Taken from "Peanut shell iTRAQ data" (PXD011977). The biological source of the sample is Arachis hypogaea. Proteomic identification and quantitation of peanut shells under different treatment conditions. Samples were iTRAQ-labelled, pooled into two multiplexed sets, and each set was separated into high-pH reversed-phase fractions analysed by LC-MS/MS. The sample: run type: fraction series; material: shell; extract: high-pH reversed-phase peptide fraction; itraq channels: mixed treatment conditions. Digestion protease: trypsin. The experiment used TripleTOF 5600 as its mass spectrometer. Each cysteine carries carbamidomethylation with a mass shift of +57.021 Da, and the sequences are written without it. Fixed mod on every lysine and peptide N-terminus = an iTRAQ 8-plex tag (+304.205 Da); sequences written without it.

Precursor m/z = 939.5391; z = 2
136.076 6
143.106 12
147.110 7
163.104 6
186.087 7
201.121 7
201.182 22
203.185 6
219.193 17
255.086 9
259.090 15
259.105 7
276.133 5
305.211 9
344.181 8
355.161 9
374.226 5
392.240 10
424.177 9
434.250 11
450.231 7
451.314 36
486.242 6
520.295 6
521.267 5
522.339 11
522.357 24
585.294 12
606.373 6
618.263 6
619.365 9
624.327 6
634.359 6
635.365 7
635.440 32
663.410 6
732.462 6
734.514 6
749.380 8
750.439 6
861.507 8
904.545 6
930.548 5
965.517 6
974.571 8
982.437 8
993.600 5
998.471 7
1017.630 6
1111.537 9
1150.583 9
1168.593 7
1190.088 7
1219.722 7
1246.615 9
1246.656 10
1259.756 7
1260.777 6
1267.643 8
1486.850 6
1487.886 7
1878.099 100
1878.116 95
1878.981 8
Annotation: 1486.850 y12; 392.240 b1; 520.295 b2; 619.365 b3; 732.462 b4; 861.507 b5; 974.571 b6; 930.548 p-H2O++; 305.211 tag ion
Ranked matches:
* SQVLELLEVIQFR - 0.90
Chemical formula: C79[13C]7H144N21[15N]O24; Monoisotopic mass: 1877.0929 Da; Precursor mass error: -15.6 ppm; Backbone bonds with an ion: 6 of 12; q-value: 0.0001; Measured neutral mass: 1877.064 Da